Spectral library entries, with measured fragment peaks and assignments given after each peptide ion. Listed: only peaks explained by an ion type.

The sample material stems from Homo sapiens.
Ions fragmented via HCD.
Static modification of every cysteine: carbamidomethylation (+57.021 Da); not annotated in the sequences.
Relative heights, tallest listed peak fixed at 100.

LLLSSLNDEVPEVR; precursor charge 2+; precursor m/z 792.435
169.134 19 int(VP-CO)
175.119 22 y1+
197.128 6 int(VP)
199.181 66 a2+
201.123 6 int(LS)
227.102 6 int(PE)
227.175 90 b2+
274.187 19 y2+
340.260 8 b3+
500.283 100 y4+
599.351 24 y5+
728.400 32 y6+
843.416 41 y7+
957.458 75 y8+
1070.540 51 y9+
1140.549 9 y10-NH3+
1157.577 44 y10+
1226.591 15 y11-H2O+
1244.606 99 y11+
1357.701 45 y12+
How sure: 99%

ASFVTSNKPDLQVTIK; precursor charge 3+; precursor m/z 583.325
120.081 100 imm F
129.102 25 y1-H2O+
131.081 12 a2+
147.112 10 y1+
159.076 11 b2+
201.124 3 int(VT)
207.112 13 int(SF-CO)
219.149 31 int(FV-CO)
235.107 5 int(SF)
243.144 11 int(NK)
247.144 14 int(FV)
260.197 5 y2+
288.134 46 b3-H2O+
306.143 14 b3+
361.243 9 y3+
454.227 4 int(PDLQ)
460.315 4 y4+
521.316 4 y9++
553.297 4 int(PDLQV)
578.336 4 y10++
588.372 4 y5+
621.855 16 y11++
663.377 11 y12-H2O++
663.868 12 y12-NH3++
672.378 100 y12++
701.449 4 y6+
712.905 5 y13-H2O++
721.913 49 y13++
795.443 14 y14++
795.951 16 y14++ M+1
816.475 3 y7+
913.534 88 y8+
1041.616 4 y9+
How sure: 99%

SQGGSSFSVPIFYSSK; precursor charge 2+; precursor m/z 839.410
101.071 4 imm Q
120.081 7 imm F
129.102 10 y1-H2O+
130.086 6 y1-NH3+
136.076 10 imm Y
147.112 9 y1+
183.149 2 int(PI-CO)
199.071 7 b2-NH3+
211.144 2 int(PI)
216.098 29 b2+
234.145 6 y2+
273.119 7 b3+
313.114 5 b4-NH3+
321.177 14 y3+
330.141 5 b4+
358.212 5 int(PIF)
399.162 4 b5-H2O+
484.240 13 y4+
486.195 2 b6-H2O+
521.276 4 int(PIFY)
608.306 4 int(PIFYS)
631.308 22 y5+
633.262 4 b7-H2O+
744.393 2 y6+
819.365 2 b9-H2O+
823.436 5 y7-H2O+
841.445 100 y7+
940.514 11 y8+
1027.546 25 y9+
1174.608 12 y10+
1261.645 13 y11+
1348.674 5 y12+
1405.701 4 y13+
1462.718 20 y14+
How sure: 99%

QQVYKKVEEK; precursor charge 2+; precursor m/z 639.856
101.071 5 a1+
129.102 27 y1-H2O+
130.086 7 y1-NH3+
136.076 4 imm Y
147.113 15 y1+
239.113 6 b2-H2O+
240.097 10 b2-NH3+
257.124 9 b2+
258.145 9 y2-H2O+
276.156 11 y2+
338.184 3 b3-H2O+
339.165 8 b3-NH3+
356.194 2 b3+
387.187 4 y3-H2O+
405.199 3 y3+
462.265 2 y7++
504.271 5 y4+
557.799 6 b9-H2O++
566.808 5 b9++
567.306 6 b9++ M+1
614.353 3 y5-H2O+
630.852 64 precursor-H2O++
631.347 100 precursor-NH3++
760.452 8 y6+
923.521 13 y7+
985.547 2 b8-H2O+
986.533 6 b8-NH3+
1022.589 15 y8+
1115.566 3 b9-NH3+
1132.597 2 b9+
1133.600 3 b9+ M+1
How sure: 99%

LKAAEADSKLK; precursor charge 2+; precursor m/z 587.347
129.102 100 y1-H2O+
130.086 5 y1-NH3+
147.113 9 y1+
216.135 3 int(SK)
225.160 3 b2-NH3+
242.186 18 b2+
260.197 4 y2+
272.124 1 int(AAE)
295.213 2 b3-H2O+
313.223 6 b3+
384.261 1 b4+
388.292 2 y3+
466.757 1 y9++
475.325 9 y4+
513.302 2 b5+
521.801 2 y10-H2O++
522.295 3 y10-NH3++
530.804 19 y10++
578.342 2 precursor-H2O++
590.353 3 y5+
661.390 9 y6+
699.371 3 b7+
768.391 2 b8-H2O+
772.421 1 y7-H2O+
786.401 8 b8+
790.431 10 y7+
861.468 22 y8+
914.496 8 b9+
932.506 73 y9+
1060.596 2 y10+
How sure: 99%